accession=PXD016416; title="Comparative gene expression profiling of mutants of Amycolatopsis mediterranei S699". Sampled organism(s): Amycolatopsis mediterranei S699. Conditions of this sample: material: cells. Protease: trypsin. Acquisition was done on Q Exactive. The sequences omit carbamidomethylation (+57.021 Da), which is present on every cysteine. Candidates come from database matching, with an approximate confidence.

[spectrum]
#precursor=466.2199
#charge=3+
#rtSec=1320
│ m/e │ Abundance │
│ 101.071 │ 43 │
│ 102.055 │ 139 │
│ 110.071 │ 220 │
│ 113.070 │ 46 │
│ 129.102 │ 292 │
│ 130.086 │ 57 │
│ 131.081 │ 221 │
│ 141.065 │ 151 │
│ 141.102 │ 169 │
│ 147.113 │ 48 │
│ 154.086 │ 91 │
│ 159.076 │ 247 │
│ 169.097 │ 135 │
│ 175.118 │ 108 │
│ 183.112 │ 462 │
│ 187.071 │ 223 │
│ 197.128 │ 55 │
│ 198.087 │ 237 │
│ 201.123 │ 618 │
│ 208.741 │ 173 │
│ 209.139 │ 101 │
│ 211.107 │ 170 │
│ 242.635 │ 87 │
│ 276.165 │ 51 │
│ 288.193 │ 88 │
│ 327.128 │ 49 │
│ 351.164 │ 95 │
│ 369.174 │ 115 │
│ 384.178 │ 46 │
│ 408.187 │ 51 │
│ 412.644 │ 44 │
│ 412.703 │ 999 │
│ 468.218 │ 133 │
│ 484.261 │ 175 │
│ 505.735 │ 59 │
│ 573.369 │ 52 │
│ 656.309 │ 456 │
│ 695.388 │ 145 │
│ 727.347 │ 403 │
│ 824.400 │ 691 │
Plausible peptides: {"EVGTGEPAGDAHTR": "99%"}
PTMs: none; Chemical formula: C56H89N19O23; Matched intensity: 72%; Bond coverage: 7 of 13; Protein match: Multidrug ABC transporter ATPase (RAM_30410, A0A9R0P1R0); Location: 255-268; Residues the ladder does not order: E1-T4, G5-E6, G9-D10, A11-H12
Fragment matches:
102.06	a1
110.07	immonium H
131.08	internal-GT-CO
141.07	internal-GT-H2O
141.10	internal-PA-CO
159.08	internal-GT
169.10	internal-PA
175.12	y1
187.07	internal-GE
201.12	a2
211.11	b2-H2O
242.64	y4(2+)
276.17	y2
369.17	b4-H2O
412.70	y8(2+)
468.22	y9-H2O(2+)
484.26	y4
505.74	y10(2+)
656.31	y6
727.35	y7
824.40	y8